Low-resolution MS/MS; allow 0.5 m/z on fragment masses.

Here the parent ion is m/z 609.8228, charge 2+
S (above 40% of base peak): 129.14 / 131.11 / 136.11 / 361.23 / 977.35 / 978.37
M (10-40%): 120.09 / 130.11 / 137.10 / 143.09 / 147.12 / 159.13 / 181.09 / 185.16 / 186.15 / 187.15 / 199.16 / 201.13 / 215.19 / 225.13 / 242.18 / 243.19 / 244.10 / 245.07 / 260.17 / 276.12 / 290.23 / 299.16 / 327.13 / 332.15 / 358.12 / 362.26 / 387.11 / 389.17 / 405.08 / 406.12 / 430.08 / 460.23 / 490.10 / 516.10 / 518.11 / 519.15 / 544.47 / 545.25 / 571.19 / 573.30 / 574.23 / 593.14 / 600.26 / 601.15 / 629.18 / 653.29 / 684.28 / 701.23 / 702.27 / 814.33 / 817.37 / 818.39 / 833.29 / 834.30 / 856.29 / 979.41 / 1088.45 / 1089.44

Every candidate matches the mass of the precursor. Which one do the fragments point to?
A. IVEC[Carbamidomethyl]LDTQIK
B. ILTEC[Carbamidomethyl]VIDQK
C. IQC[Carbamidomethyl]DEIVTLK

C
Match counts for b and y ions: 2 for A, 1 for B and 9 for C.

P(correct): 99%
Annotation: y1-H2O+ 129.14, y1+ 147.12, b2-NH3+ 225.13, b2+ or y2-H2O+ 242.18, y2+ 260.17, y3+ 361.23, y3+ isotope 362.26, y4+ 460.23, y5+ 573.30, b5-NH3+ 629.18, y6+ 702.27, y7+ 817.37, y8+ 977.35, y9-NH3+ 1088.45